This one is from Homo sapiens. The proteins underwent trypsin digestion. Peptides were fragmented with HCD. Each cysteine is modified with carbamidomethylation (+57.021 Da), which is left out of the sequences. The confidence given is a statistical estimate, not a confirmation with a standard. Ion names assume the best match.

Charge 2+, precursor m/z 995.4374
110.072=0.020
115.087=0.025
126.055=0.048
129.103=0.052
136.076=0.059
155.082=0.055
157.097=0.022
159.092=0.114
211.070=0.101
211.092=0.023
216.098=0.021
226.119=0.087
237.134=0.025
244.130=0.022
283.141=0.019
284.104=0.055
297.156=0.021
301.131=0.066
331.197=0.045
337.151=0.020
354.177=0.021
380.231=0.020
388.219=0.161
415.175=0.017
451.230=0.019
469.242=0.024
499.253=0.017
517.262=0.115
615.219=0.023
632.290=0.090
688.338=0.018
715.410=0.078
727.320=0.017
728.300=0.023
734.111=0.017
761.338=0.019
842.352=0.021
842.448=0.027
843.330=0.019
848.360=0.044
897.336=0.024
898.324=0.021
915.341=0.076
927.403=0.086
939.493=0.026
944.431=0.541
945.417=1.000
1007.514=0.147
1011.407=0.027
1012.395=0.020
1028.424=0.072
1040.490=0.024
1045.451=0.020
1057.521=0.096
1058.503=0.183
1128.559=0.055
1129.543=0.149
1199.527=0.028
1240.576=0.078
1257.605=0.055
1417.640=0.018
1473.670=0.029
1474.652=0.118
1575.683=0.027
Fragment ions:
y3 +PSK	331.197
y4 +G	388.219
y5 +E	517.262
y6 +D	632.290
y7 +Q(deam)	761.338
y8 +S	848.360
y9 +P	945.417
y10 +L	1058.503
y11 +A	1129.543
y12 +Q	1257.605
y13 +C	1417.640
y14 +G	1474.652
y15 +T	1575.683
b2 +WN	301.131
b3 +N	415.175
b9	1045.451
y1-18	129.103
y5-18	499.253
y9-18	927.403
y10-18	1040.490
y12-17	1240.576
b2-17	284.104
b7-18	843.330
b8-17	915.341
b9-17	1028.424
int. GP	155.082
int. NT	216.098
imm(W)	159.092
Possible sequences:
#1 WNNTGCQALPSQ(deam)DEGPSK | almost certain
Calculated monoisotopic mass: 1988.8534 Da | Explained intensity: 61% | Protein: Polymeric immunoglobulin receptor (PIGR, P01833) | Protein's organism: Homo sapiens | Precursor neutral mass: 1988.860 Da | Order not fixed by the main ion series: W1-N2, P16-K18